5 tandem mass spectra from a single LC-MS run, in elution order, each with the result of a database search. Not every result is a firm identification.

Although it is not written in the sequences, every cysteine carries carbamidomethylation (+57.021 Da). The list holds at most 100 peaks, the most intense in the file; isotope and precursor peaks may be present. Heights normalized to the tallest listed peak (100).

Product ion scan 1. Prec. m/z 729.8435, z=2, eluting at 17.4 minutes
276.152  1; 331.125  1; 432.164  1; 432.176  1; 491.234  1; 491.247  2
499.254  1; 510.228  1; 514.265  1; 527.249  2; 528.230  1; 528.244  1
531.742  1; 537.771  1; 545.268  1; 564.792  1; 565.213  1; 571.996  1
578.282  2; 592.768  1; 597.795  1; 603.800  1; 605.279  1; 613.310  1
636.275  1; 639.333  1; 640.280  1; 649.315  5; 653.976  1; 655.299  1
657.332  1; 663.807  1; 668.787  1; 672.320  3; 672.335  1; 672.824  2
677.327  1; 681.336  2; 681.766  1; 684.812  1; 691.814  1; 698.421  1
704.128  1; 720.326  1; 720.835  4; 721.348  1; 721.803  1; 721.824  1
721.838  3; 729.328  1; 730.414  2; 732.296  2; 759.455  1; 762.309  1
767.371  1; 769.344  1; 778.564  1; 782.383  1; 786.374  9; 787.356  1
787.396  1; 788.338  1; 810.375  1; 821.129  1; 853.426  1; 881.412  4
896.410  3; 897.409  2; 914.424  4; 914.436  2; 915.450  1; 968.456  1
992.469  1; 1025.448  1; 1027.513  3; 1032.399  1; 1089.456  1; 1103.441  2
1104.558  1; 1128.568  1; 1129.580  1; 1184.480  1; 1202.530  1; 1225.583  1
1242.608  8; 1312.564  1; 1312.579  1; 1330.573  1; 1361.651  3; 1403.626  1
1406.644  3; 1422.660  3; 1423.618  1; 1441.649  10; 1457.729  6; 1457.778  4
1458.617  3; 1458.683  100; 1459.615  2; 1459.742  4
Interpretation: SENTLQHASTNEK
Confidence in the match: moderate, 75%
Other contenders: other, very weak, 25%
Assigned peaks:
1458.683  prec+
786.374  y7+
1242.608  y11+
649.315  y6+
720.835  prec-H2O++
881.412  b8+
1027.513  y9+
527.249  b5-H2O+
914.436  y8+
491.247  y4+
578.282  y5+
1225.583  y11-NH3+
810.375  b7+
432.176  b4+
1312.564  b12+
655.299  b6-H2O+
782.383  a7+
769.344  y7-NH3+
1128.568  y10+
331.125  b3+
564.792  y10++
1129.580  y10+ isotope
514.265  y9++
276.152  y2+
677.327  y12-H2O++
968.456  b9+
528.230  b5-NH3+

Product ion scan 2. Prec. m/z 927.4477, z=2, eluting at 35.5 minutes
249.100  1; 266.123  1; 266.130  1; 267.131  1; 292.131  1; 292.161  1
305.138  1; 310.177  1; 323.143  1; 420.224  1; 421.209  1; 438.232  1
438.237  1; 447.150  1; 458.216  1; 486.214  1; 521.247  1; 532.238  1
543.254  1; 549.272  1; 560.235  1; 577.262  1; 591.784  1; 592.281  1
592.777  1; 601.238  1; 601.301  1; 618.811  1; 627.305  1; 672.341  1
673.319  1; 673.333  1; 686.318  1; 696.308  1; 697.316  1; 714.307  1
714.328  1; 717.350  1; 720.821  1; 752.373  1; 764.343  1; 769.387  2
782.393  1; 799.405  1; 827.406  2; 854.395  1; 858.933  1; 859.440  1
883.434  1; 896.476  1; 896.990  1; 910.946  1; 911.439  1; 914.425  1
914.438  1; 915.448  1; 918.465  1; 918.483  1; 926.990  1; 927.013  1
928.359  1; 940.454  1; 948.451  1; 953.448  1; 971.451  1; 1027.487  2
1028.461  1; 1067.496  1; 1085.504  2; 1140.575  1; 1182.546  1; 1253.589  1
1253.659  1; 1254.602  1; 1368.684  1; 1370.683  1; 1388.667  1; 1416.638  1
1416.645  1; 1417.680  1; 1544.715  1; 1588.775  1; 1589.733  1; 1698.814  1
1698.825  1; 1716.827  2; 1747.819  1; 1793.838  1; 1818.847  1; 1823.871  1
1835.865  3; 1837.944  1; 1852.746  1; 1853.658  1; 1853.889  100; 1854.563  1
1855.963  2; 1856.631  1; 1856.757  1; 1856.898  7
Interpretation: HQ(+0.98)GYNILSGNPAYQYK
Confidence in the match: weak, 60%
Other contenders: HQGYN(+0.98)ILSGNPAYQYK, very weak, 30%
The peaks do not settle the modification site.
Assigned peaks for the first candidate:
1853.889  prec+
769.387  y6+
1716.827  y15+
1027.487  y9+
827.406  b7+
1085.504  b10+
714.328  b6+
601.238  b5+
940.454  y8+
1140.575  y10+
1416.645  b13+
601.301  y4+
1253.659  y11+
1253.589  b12+
310.177  y2+
1698.814  y15-H2O+
1544.715  b14+
438.237  y3+
854.395  b15++
420.224  y3-H2O+
914.438  b8+
421.209  y3-NH3+
883.434  y7+
915.448  b8+ isotope
696.308  b6-H2O+
591.784  b11++
592.281  b11++ isotope
1067.496  b10-H2O+
764.343  b14-NH3++
1254.602  b12+ isotope
592.777  b11++ 2nd isotope
953.448  b9-H2O+
627.305  b12++
672.341  y5+
1182.546  b11+
543.254  b10++
1388.667  a13+
249.100  b2-H2O+

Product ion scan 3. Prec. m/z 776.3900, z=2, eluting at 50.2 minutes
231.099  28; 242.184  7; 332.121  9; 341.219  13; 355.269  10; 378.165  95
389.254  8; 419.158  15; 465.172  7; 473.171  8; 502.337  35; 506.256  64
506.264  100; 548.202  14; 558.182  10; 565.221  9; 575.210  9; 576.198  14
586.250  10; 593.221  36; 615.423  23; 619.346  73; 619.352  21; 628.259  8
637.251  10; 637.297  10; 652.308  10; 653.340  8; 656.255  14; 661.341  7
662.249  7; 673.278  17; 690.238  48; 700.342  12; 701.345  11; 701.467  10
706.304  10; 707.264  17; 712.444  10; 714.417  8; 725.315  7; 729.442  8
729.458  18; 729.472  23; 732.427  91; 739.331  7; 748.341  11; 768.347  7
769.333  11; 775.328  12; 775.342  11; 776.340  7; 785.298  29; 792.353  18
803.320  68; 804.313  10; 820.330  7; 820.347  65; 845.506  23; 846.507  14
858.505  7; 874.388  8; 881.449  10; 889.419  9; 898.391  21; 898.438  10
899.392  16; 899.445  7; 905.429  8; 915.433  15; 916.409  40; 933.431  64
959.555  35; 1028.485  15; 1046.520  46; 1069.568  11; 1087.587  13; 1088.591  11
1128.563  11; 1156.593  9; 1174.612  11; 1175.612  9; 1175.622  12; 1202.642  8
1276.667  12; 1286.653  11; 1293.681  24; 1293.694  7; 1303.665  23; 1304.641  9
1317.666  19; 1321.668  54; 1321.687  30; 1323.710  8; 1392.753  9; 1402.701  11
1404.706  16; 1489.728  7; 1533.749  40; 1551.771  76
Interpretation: FSDNENLIIKFPD
Confidence in the match: very strong, 99%
Intensity explained: 61%
Assigned peaks:
506.264  y4+
378.165  y3+
732.427  y6+
1551.771  prec+
619.346  y5+
803.320  b7-NH3+
820.347  b7+
933.431  b8+
690.238  b6-NH3+
1046.520  b9+
916.409  b8-NH3+
593.221  b5+
959.555  y8+
502.337  internal IIKF
1321.687  b11+
231.099  y2+
1293.681  a11+
845.506  y7+
1303.665  b11-H2O+
1317.666  y11+
792.353  a7+
707.264  b6+
1404.706  y12+
915.433  b8-H2O+
576.198  b5-NH3+
846.507  y7+ isotope
341.219  internal NLI
1175.622  b10+ isotope
1174.612  b10+
355.269  internal IIK
575.210  b5-H2O+
332.121  b3-H2O+
1175.612  b10+ isotope
1156.593  b10-H2O+
1304.641  b11-NH3+
389.254  internal IKF
1202.642  y10+
714.417  y6-H2O+
242.184  internal IK
661.341  b11++

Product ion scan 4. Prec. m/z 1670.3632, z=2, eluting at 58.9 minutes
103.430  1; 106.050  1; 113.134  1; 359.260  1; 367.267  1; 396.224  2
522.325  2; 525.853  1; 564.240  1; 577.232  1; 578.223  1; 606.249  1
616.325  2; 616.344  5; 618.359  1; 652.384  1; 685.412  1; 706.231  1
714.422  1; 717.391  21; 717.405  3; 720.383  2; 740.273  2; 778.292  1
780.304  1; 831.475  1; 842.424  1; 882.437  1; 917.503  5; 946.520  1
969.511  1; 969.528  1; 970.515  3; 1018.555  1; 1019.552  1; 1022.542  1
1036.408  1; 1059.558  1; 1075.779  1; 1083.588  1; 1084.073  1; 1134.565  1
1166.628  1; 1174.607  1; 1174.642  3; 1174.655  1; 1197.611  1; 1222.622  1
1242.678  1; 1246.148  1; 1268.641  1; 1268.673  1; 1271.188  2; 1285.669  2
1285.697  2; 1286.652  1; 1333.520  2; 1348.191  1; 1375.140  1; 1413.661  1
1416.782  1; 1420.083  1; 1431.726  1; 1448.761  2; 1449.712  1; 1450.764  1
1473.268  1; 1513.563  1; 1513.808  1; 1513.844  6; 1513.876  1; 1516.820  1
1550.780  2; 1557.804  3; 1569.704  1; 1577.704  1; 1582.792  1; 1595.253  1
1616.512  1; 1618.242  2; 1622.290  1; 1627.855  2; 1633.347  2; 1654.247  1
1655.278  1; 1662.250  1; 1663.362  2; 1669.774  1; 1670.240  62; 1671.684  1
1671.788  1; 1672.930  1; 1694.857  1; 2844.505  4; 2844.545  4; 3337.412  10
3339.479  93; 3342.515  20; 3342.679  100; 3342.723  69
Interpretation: NLPALMTTQITTYTYNPQ(+0.98)IGVTSITPTSGVR
Confidence in the match: strong, 85%
Other contenders: other, very weak, 15%
Intensity explained: 11%
Assigned peaks:
717.391  y7+
616.344  y6+
917.503  y9+
1174.642  y12+
970.515  b9+
1627.855  y16+
1285.669  b12+
396.224  b4+
1448.761  b13+
1166.628  b11-H2O+
1431.726  b13-NH3+
1694.857  b15-H2O+
1513.808  y15+
1268.641  b12-NH3+
1416.782  y14+
1083.588  b10+
1018.555  y10+
1019.552  y10+ isotope

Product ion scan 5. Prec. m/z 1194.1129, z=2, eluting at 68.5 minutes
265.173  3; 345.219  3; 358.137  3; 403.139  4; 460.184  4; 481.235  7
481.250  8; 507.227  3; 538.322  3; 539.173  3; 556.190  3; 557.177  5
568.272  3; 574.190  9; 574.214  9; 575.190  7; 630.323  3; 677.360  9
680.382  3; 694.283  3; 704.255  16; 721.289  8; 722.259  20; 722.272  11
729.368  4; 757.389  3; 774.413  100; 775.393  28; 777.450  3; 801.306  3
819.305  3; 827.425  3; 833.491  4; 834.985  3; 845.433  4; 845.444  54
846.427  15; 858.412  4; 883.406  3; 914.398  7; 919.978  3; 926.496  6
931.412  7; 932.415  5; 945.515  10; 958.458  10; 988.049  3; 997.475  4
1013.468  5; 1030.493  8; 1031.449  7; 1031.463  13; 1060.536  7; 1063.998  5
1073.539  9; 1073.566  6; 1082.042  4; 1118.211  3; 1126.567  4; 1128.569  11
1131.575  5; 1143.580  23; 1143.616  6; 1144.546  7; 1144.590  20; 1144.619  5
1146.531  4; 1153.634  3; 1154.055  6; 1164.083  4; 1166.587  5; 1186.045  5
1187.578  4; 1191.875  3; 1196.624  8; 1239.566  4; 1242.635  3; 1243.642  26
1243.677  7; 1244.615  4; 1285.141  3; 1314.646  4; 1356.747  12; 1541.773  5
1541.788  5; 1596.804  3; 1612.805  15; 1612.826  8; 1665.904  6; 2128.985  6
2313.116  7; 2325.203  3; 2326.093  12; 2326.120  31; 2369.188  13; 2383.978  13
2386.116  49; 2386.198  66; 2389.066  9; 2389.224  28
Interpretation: N(+0.98)TN(+0.98)AGDFPLVLVAEVAPPVYNGK
Confidence in the match: strong, 90%
Intensity explained: 33%
Assigned peaks:
774.413  y7+
845.444  y8+
1243.642  b12+
722.259  b7+
704.255  b7-H2O+
1031.463  b10+
1356.747  y13+
677.360  y6+
914.398  b9-H2O+
481.235  y4+
1243.677  y12+
1144.546  b11+
1073.566  y10+
557.177  b6-H2O+
1013.468  b10-H2O+
1314.646  b13+
833.491  y16++
403.139  b4+
1126.567  y11-H2O+
801.306  b8-H2O+
1596.804  b16-NH3+
819.305  b8+
757.389  y7-NH3+

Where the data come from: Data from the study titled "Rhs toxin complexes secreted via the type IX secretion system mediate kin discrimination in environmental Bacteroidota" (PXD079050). The sample under study is from Chryseobacterium nematophagum. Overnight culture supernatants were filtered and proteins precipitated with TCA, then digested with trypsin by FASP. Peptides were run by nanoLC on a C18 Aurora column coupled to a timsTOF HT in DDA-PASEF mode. Conditions of this sample: material: culture supernatant (secreted proteins); genotype: wild type; time: overnight culture; extract: TCA precipitation. Protein cleavage by trypsin. Instrument for these spectra: timsTOF HT.